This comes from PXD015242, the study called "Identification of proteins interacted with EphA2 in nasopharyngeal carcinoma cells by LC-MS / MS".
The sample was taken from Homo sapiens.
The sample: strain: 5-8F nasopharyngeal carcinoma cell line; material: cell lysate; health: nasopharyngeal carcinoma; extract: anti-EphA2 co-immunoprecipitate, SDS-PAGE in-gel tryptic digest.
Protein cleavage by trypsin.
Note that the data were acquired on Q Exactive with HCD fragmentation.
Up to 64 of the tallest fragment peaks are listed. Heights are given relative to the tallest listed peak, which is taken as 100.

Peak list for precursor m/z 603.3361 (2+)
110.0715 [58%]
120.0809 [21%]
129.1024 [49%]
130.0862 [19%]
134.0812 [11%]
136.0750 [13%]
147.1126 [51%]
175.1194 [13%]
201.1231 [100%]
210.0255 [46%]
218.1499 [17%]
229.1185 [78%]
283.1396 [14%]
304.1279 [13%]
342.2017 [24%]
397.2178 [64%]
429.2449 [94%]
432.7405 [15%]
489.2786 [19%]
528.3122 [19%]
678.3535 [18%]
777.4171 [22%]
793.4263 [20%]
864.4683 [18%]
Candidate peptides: no confident match
Precursor neutral mass: 1204.658 Da